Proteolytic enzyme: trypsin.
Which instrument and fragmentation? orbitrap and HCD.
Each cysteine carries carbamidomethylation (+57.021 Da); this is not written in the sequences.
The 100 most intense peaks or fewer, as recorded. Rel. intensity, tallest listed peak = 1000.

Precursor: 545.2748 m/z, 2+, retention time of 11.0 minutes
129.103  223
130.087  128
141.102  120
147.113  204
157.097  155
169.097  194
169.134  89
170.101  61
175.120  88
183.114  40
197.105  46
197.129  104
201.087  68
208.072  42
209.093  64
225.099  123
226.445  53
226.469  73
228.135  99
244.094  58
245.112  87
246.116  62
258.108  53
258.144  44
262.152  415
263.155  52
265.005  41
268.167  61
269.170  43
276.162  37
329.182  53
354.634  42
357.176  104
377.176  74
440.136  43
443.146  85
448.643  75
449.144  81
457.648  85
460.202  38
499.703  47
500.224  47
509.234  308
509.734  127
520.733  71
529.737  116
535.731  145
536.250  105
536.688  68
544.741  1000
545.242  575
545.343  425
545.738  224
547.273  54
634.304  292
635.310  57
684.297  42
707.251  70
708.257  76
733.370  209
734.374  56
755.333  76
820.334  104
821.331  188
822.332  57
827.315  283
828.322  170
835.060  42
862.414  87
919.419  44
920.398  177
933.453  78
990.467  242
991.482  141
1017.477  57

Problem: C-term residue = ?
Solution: K, lysine.

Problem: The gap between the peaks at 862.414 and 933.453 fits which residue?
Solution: Subtraction gives 71.039, which matches the residue mass of alanine (A) (71.037).

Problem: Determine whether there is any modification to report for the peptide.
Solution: No.

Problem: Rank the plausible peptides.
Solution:
1. VGAEVSAEEAK - 0.99

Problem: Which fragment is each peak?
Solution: 147.11 is y1, 547.27 is y5, 634.30 is y6, 733.37 is y7, 862.41 is y8, 933.45 is y9, 990.47 is y10, 157.10 is b2, 228.14 is b3, 357.18 is b4, 130.09 is y1-NH3, 329.18 is y3-H2O, 129.10 is a2, 258.11 is int. GAE, 258.14 is int. VSA, 635.31 is y6 iso1, 734.37 is y7 iso1

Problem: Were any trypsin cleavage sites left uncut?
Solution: No site was missed.